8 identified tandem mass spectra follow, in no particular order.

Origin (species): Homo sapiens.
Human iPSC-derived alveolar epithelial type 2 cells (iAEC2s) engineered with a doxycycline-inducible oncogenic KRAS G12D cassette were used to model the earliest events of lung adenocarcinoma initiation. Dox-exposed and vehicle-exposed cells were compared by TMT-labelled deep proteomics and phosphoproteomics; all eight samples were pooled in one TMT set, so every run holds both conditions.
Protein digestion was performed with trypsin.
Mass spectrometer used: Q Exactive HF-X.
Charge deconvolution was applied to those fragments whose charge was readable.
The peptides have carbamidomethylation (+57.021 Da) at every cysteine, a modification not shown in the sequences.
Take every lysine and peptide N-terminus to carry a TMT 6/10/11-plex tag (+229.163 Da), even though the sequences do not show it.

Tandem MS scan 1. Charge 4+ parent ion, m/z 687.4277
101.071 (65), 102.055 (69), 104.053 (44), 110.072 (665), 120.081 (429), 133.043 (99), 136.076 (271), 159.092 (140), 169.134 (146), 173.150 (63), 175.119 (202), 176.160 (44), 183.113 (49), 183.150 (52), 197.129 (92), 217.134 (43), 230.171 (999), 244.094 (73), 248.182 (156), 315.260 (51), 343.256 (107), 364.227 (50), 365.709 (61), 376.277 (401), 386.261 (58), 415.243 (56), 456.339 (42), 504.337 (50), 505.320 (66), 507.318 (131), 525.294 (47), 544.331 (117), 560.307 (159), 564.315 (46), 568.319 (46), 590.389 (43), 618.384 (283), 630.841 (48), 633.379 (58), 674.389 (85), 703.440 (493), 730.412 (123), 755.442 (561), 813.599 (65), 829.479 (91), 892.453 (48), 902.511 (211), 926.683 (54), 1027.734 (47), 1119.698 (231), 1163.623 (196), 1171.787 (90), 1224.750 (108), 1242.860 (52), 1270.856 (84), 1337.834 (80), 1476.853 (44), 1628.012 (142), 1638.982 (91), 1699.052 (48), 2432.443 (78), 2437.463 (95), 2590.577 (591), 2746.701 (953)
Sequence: LLKLTGSVLEDAWKEK
Match confidence: 99%
PTMs: only the fixed ones
Calculated mass: 2745.6816 Da
Residues the ladder does not order: G6-S7, L9-D11, W13-K14
Fragment assignments:
101.071 65 ?
102.055 69 imm. E
104.053 44 ?
110.072 665 ?
120.081 429 ?
133.043 99 ?
136.076 271 ?
159.092 140 imm. W
169.134 146 ?
173.150 63 ?
175.119 202 ?
176.160 44 ?
183.113 49 ?
183.150 52 ?
197.129 92 ?
217.134 43 ?
230.171 999 whole tag
244.094 73 ?
248.182 156 ?
315.260 51 a(1)+
343.256 107 b(1)+
364.227 50 ?
365.709 61 ?
376.277 401 y(1)+
386.261 58 ?
415.243 56 ?
456.339 42 b(2)+
504.337 50 ?
505.320 66 y(2)+
507.318 131 ?
525.294 47 ?
544.331 117 ?
560.307 159 ?
564.315 46 ?
568.319 46 ?
590.389 43 ?
618.384 283 ?
630.841 48 ?
633.379 58 ?
674.389 85 ?
703.440 493 ?
730.412 123 y(8)-NH3++
755.442 561 ?
813.599 65 b(3)+
829.479 91 ?
892.453 48 ?
902.511 211 ?
926.683 54 b(4)+
1027.734 47 b(5)+
1119.698 231 y(5)+
1163.623 196 ?
1171.787 90 b(7)+
1224.750 108 ?
1242.860 52 a(8)+
1270.856 84 b(8)+
1337.834 80 ?
1476.853 44 y(8)+
1628.012 142 b(11)+
1638.982 91 ?
1699.052 48 b(12)+
2432.443 78 ?
2437.463 95 ?
2590.577 591 ?
2746.701 953 prec+

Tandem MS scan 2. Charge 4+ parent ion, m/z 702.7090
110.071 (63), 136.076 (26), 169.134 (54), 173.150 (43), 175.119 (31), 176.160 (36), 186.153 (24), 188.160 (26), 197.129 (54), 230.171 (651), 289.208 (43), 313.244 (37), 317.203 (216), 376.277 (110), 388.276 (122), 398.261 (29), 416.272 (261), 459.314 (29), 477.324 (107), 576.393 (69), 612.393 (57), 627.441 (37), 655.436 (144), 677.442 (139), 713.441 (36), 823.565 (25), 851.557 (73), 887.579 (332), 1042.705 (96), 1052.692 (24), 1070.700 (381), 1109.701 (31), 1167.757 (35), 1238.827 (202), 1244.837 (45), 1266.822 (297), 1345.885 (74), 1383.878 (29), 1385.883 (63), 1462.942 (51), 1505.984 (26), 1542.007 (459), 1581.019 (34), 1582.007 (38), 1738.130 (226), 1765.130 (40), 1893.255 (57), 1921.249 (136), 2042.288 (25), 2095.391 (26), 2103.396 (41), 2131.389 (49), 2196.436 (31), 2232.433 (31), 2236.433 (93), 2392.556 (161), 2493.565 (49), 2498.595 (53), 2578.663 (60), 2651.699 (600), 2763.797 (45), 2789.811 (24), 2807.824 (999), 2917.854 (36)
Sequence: SVPVTKPVPVTKPITVTK
Match confidence: 99%
PTMs: only the fixed ones
Calculated mass: 2806.8071 Da
Residues the ladder does not order: P3-V4, P9-V10, P13-I14
Fragment assignments:
110.071 63 ?
136.076 26 ?
169.134 54 internal VP-CO
173.150 43 ?
175.119 31 ?
176.160 36 ?
186.153 24 ?
188.160 26 ?
197.129 54 internal VP
230.171 651 whole tag
289.208 43 a(1)+
313.244 37 ?
317.203 216 b(1)+
376.277 110 y(1)+
388.276 122 a(2)+
398.261 29 b(2)-H2O+
416.272 261 b(2)+
459.314 29 y(2)-H2O+
477.324 107 y(2)+
576.393 69 y(3)+
612.393 57 b(4)+
627.441 37 ?
655.436 144 internal PVTK
677.442 139 y(4)+
713.441 36 b(5)+
823.565 25 ?
851.557 73 internal PVTKPV
887.579 332 y(6)+
1042.705 96 a(6)+
1052.692 24 b(6)-H2O+
1070.700 381 b(6)+
1109.701 31 ?
1167.757 35 b(7)+
1238.827 202 a(8)+
1244.837 45 y(7)+
1266.822 297 b(8)+
1345.885 74 y(8)+
1383.878 29 ?
1385.883 63 ?
1462.942 51 b(10)+
1505.984 26 ?
1542.007 459 y(10)+
1581.019 34 ?
1582.007 38 ?
1738.130 226 y(12)+
1765.130 40 ?
1893.255 57 a(12)+
1921.249 136 b(12)+
2042.288 25 ?
2095.391 26 y(13)+
2103.396 41 a(14)+
2131.389 49 b(14)+
2196.436 31 y(14)+
2232.433 31 b(15)+
2236.433 93 ?
2392.556 161 y(16)+
2493.565 49 ?
2498.595 53 ?
2578.663 60 ?
2651.699 600 ?
2763.797 45 ?
2789.811 24 ?
2807.824 999 prec+
2917.854 36 ?

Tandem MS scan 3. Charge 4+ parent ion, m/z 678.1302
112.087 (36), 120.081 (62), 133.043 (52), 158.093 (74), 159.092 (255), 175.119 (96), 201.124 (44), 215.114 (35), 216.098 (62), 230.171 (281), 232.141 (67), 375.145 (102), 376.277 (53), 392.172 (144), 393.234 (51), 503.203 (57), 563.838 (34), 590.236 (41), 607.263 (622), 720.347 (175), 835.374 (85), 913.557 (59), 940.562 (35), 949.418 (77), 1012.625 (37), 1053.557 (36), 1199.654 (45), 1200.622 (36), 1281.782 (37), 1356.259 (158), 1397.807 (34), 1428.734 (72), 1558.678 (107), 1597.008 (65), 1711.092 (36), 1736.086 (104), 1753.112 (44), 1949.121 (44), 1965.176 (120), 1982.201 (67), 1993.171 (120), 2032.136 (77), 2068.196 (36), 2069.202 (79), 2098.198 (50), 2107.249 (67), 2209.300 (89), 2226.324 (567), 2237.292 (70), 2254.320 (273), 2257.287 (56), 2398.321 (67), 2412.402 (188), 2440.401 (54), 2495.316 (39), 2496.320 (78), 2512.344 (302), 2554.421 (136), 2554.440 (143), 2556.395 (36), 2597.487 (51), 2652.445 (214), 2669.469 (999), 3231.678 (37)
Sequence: ARPPSEGEFIDCFQKIK
Match confidence: 90%
PTMs: only the fixed ones
Calculated mass: 2708.4928 Da
Residues the ladder does not order: A1-E8, I10-D11, C12-I16
Fragment assignments:
112.087 36 imm. R-NH3
120.081 62 imm. F
133.043 52 imm. C(cam)
158.093 74 ?
159.092 255 ?
175.119 96 ?
201.124 44 ?
215.114 35 ?
216.098 62 ?
230.171 281 whole tag
232.141 67 ?
375.145 102 ?
376.277 53 y(1)+
392.172 144 ?
393.234 51 ?
503.203 57 ?
563.838 34 ?
590.236 41 ?
607.263 622 ?
720.347 175 ?
835.374 85 ?
913.557 59 ?
940.562 35 ?
949.418 77 ?
1012.625 37 ?
1053.557 36 b(8)+
1199.654 45 ?
1200.622 36 b(9)+
1281.782 37 y(6)+
1356.259 158 ?
1397.807 34 ?
1428.734 72 b(11)+
1558.678 107 ?
1597.008 65 ?
1711.092 36 ?
1736.086 104 ?
1753.112 44 ?
1949.121 44 ?
1965.176 120 ?
1982.201 67 ?
1993.171 120 ?
2032.136 77 ?
2068.196 36 ?
2069.202 79 ?
2098.198 50 ?
2107.249 67 ?
2209.300 89 ?
2226.324 567 ?
2237.292 70 ?
2254.320 273 ?
2257.287 56 ?
2398.321 67 ?
2412.402 188 ?
2440.401 54 ?
2495.316 39 ?
2496.320 78 ?
2512.344 302 ?
2554.421 136 ?
2554.440 143 ?
2556.395 36 ?
2597.487 51 ?
2652.445 214 ?
2669.469 999 ?
3231.678 37 ?

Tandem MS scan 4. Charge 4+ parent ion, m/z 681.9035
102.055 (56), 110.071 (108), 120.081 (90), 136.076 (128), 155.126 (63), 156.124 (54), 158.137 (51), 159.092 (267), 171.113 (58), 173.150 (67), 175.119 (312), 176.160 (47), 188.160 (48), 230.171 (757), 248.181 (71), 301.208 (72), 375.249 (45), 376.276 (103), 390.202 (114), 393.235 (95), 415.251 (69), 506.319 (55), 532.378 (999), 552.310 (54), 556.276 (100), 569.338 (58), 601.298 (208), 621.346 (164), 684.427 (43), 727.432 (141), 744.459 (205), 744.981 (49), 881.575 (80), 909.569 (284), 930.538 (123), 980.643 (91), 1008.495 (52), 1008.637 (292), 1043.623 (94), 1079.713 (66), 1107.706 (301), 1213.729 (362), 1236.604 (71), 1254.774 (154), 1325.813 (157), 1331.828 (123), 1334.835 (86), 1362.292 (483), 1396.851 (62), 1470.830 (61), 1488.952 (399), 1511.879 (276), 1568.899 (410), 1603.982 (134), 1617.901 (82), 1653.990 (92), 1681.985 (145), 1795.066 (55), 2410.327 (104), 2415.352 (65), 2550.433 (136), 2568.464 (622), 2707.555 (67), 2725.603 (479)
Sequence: ANHKVVFAADGILWPDKR
Match confidence: 99%
PTMs: only the fixed ones
Calculated mass: 2723.5844 Da
Residues the ladder does not order: P15-D16
Fragment assignments:
102.055 56 ?
110.071 108 imm. H
120.081 90 imm. F
136.076 128 ?
155.126 63 ?
156.124 54 ?
158.137 51 ?
159.092 267 imm. W
171.113 58 internal GI
173.150 67 ?
175.119 312 y(1)+
176.160 47 ?
188.160 48 ?
230.171 757 whole tag
248.181 71 ?
301.208 72 b(1)+
375.249 45 ?
376.276 103 ?
390.202 114 ?
393.235 95 ?
415.251 69 b(2)+
506.319 55 ?
532.378 999 y(2)+
552.310 54 b(3)+
556.276 100 ?
569.338 58 ?
601.298 208 ?
621.346 164 ?
684.427 43 ?
727.432 141 y(4)-NH3+
744.459 205 y(4)+
744.981 49 ?
881.575 80 a(4)+
909.569 284 b(4)+
930.538 123 y(5)+
980.643 91 a(5)+
1008.495 52 ?
1008.637 292 b(5)+
1043.623 94 y(6)+
1079.713 66 a(6)+
1107.706 301 b(6)+
1213.729 362 y(8)+
1236.604 71 ?
1254.774 154 b(7)+
1325.813 157 b(8)+
1331.828 123 ?
1334.835 86 ?
1362.292 483 ?
1396.851 62 b(9)+
1470.830 61 y(11)+
1488.952 399 ?
1511.879 276 b(10)+
1568.899 410 b(11)+
1603.982 134 ?
1617.901 82 y(12)+
1653.990 92 a(12)+
1681.985 145 b(12)+
1795.066 55 b(13)+
2410.327 104 ?
2415.352 65 ?
2550.433 136 ?
2568.464 622 ?
2707.555 67 ?
2725.603 479 ?

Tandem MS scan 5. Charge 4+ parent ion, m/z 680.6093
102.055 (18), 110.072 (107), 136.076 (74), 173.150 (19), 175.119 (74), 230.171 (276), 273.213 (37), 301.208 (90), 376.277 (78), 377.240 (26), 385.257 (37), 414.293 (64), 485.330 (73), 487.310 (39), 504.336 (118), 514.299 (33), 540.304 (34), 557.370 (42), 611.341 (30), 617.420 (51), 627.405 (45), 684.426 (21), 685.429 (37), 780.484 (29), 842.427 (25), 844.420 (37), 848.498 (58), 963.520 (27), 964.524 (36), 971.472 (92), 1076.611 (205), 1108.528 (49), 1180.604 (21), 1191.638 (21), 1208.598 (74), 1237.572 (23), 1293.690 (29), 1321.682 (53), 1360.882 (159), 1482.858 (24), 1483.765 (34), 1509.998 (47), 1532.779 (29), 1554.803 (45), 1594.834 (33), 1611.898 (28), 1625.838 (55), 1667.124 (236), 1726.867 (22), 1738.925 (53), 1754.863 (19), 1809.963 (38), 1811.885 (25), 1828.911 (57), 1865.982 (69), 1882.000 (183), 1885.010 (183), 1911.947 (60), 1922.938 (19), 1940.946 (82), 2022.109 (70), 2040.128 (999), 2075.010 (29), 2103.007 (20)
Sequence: FYASSGEHEKCGQYIQK
Match confidence: 99%
PTMs: only the fixed ones
Calculated mass: 2718.4044 Da
Residues the ladder does not order: S4-G6
Fragment assignments:
102.055 18 imm. E
110.072 107 imm. H
136.076 74 imm. Y
173.150 19 ?
175.119 74 ?
230.171 276 whole tag
273.213 37 ?
301.208 90 ?
376.277 78 y(1)+
377.240 26 b(1)+
385.257 37 ?
414.293 64 ?
485.330 73 ?
487.310 39 y(2)-NH3+
504.336 118 y(2)+
514.299 33 ?
540.304 34 b(2)+
557.370 42 ?
611.341 30 b(3)+
617.420 51 y(3)+
627.405 45 ?
684.426 21 ?
685.429 37 ?
780.484 29 y(4)+
842.427 25 b(6)+
844.420 37 ?
848.498 58 ?
963.520 27 ?
964.524 36 ?
971.472 92 b(7)+
1076.611 205 ?
1108.528 49 b(8)+
1180.604 21 ?
1191.638 21 ?
1208.598 74 ?
1237.572 23 b(9)+
1293.690 29 ?
1321.682 53 ?
1360.882 159 ?
1482.858 24 y(8)+
1483.765 34 ?
1509.998 47 ?
1532.779 29 ?
1554.803 45 ?
1594.834 33 b(10)+
1611.898 28 y(9)+
1625.838 55 ?
1667.124 236 ?
1726.867 22 a(11)+
1738.925 53 ?
1754.863 19 b(11)+
1809.963 38 ?
1811.885 25 b(12)+
1828.911 57 ?
1865.982 69 ?
1882.000 183 ?
1885.010 183 ?
1911.947 60 ?
1922.938 19 ?
1940.946 82 ?
2022.109 70 ?
2040.128 999 ?
2075.010 29 a(14)+
2103.007 20 b(14)+

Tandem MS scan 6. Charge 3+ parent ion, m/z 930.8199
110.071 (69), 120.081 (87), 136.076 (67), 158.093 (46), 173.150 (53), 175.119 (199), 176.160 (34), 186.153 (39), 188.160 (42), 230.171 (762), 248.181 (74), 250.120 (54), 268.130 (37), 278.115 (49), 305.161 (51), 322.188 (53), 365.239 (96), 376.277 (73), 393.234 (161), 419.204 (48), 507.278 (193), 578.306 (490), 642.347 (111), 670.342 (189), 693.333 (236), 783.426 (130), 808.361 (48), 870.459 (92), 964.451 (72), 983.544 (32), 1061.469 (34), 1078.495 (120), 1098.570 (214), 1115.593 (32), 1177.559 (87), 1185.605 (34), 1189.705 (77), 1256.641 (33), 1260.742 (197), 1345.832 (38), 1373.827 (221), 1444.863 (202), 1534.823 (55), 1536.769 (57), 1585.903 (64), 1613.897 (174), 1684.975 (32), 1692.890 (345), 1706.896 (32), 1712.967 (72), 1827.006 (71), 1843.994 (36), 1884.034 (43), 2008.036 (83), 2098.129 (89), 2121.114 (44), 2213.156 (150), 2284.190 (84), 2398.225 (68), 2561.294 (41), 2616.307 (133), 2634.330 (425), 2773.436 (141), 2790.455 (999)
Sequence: YNYLSLDSAKVNGVDDAANFR
Match confidence: 99%
PTMs: only the fixed ones
Calculated mass: 2789.4390 Da
Residues the ladder does not order: A18-N19
Fragment assignments:
110.071 69 ?
120.081 87 imm. F
136.076 67 imm. Y
158.093 46 y(1)-NH3+
173.150 53 ?
175.119 199 y(1)+
176.160 34 ?
186.153 39 ?
188.160 42 ?
230.171 762 whole tag
248.181 74 ?
250.120 54 internal NY-CO
268.130 37 ?
278.115 49 internal NY
305.161 51 y(2)-NH3+
322.188 53 y(2)+
365.239 96 a(1)+
376.277 73 ?
393.234 161 b(1)+
419.204 48 y(3)-NH3+
507.278 193 b(2)+
578.306 490 y(5)+
642.347 111 a(3)+
670.342 189 b(3)+
693.333 236 y(6)+
783.426 130 b(4)+
808.361 48 y(7)+
870.459 92 b(5)+
964.451 72 y(9)+
983.544 32 b(6)+
1061.469 34 y(10)-NH3+
1078.495 120 y(10)+
1098.570 214 b(7)+
1115.593 32 ?
1177.559 87 y(11)+
1185.605 34 b(8)+
1189.705 77 ?
1256.641 33 b(9)+
1260.742 197 ?
1345.832 38 ?
1373.827 221 ?
1444.863 202 ?
1534.823 55 y(12)+
1536.769 57 ?
1585.903 64 a(10)+
1613.897 174 b(10)+
1684.975 32 a(11)+
1692.890 345 y(14)+
1706.896 32 ?
1712.967 72 b(11)+
1827.006 71 b(12)+
1843.994 36 ?
1884.034 43 b(13)+
2008.036 83 y(17)+
2098.129 89 b(15)+
2121.114 44 y(18)+
2213.156 150 b(16)+
2284.190 84 b(17)+
2398.225 68 y(20)+
2561.294 41 ?
2616.307 133 ?
2634.330 425 ?
2773.436 141 ?
2790.455 999 prec+

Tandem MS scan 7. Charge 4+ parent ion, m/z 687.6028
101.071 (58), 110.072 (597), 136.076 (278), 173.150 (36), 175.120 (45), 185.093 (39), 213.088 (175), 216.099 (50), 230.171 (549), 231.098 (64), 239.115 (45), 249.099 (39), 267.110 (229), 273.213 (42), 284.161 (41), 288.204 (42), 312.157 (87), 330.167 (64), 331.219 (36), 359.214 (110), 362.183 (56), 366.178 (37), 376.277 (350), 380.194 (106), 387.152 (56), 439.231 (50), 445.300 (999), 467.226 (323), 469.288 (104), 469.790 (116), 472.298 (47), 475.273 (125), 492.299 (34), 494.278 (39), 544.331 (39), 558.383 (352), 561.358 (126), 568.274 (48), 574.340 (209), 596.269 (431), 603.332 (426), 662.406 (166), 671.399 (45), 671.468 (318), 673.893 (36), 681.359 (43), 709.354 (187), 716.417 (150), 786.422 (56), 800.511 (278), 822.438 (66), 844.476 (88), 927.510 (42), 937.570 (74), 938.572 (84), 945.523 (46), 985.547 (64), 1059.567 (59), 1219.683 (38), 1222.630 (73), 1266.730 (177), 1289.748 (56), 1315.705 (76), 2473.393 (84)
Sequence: SSAQLQTNYPSSDNSLYTNAK
Match confidence: 99%
PTMs: only the fixed ones
Calculated mass: 2746.3815 Da
Residues the ladder does not order: S1-A3, P10-Y17, N19-A20
Fragment assignments:
101.071 58 imm. Q
110.072 597 ?
136.076 278 imm. Y
173.150 36 ?
175.120 45 ?
185.093 39 ?
213.088 175 ?
216.099 50 ?
230.171 549 whole tag
231.098 64 ?
239.115 45 ?
249.099 39 ?
267.110 229 ?
273.213 42 ?
284.161 41 ?
288.204 42 ?
312.157 87 ?
330.167 64 ?
331.219 36 ?
359.214 110 ?
362.183 56 ?
366.178 37 ?
376.277 350 y(1)+
380.194 106 ?
387.152 56 internal PSSD
439.231 50 ?
445.300 999 ?
467.226 323 ?
469.288 104 ?
469.790 116 ?
472.298 47 ?
475.273 125 b(3)+
492.299 34 ?
494.278 39 ?
544.331 39 y(3)-NH3+
558.383 352 ?
561.358 126 y(3)+
568.274 48 ?
574.340 209 ?
596.269 431 ?
603.332 426 b(4)+
662.406 166 y(4)+
671.399 45 ?
671.468 318 ?
673.893 36 ?
681.359 43 ?
709.354 187 ?
716.417 150 b(5)+
786.422 56 ?
800.511 278 ?
822.438 66 ?
844.476 88 b(6)+
927.510 42 b(7)-H2O+
937.570 74 ?
938.572 84 ?
945.523 46 b(7)+
985.547 64 ?
1059.567 59 b(8)+
1219.683 38 ?
1222.630 73 b(9)+
1266.730 177 ?
1289.748 56 ?
1315.705 76 ?
2473.393 84 ?

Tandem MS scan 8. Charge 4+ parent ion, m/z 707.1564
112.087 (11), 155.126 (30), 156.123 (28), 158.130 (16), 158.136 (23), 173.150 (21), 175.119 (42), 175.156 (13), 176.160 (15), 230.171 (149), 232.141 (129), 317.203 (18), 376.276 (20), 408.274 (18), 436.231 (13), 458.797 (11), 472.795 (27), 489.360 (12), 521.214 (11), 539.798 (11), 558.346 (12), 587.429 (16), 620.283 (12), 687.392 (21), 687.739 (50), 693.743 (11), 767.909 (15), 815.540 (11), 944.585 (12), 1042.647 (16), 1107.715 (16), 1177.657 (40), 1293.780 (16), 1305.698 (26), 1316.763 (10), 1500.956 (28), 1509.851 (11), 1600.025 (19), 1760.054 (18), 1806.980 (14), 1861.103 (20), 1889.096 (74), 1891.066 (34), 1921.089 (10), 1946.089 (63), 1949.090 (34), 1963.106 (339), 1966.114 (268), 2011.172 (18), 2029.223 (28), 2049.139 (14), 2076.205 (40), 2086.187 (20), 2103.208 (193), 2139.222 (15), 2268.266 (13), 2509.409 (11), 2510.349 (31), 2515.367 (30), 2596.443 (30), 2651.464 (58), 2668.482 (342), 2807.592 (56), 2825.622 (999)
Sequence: SLQEQGSKSEGESSSKLK
Match confidence: 90%
PTMs: only the fixed ones
Calculated mass: 2824.5953 Da
Residues the ladder does not order: L2-Q3, G6-K8, S9-E10, G11-E12, S13-K16
Fragment assignments:
112.087 11 ?
155.126 30 ?
156.123 28 ?
158.130 16 ?
158.136 23 ?
173.150 21 ?
175.119 42 ?
175.156 13 ?
176.160 15 ?
230.171 149 whole tag
232.141 129 ?
317.203 18 b(1)+
376.276 20 y(1)+
408.274 18 ?
436.231 13 ?
458.797 11 ?
472.795 27 ?
489.360 12 y(2)+
521.214 11 ?
539.798 11 ?
558.346 12 b(3)+
587.429 16 ?
620.283 12 ?
687.392 21 b(4)+
687.739 50 ?
693.743 11 ?
767.909 15 ?
815.540 11 ?
944.585 12 ?
1042.647 16 ?
1107.715 16 y(6)+
1177.657 40 ?
1293.780 16 y(8)+
1305.698 26 ?
1316.763 10 b(8)+
1500.956 28 ?
1509.851 11 y(10)+
1600.025 19 ?
1760.054 18 ?
1806.980 14 ?
1861.103 20 ?
1889.096 74 ?
1891.066 34 ?
1921.089 10 ?
1946.089 63 ?
1949.090 34 ?
1963.106 339 ?
1966.114 268 ?
2011.172 18 y(13)+
2029.223 28 ?
2049.139 14 ?
2076.205 40 ?
2086.187 20 ?
2103.208 193 ?
2139.222 15 y(14)+
2268.266 13 y(15)+
2509.409 11 y(17)+
2510.349 31 ?
2515.367 30 ?
2596.443 30 ?
2651.464 58 ?
2668.482 342 ?
2807.592 56 ?
2825.622 999 prec+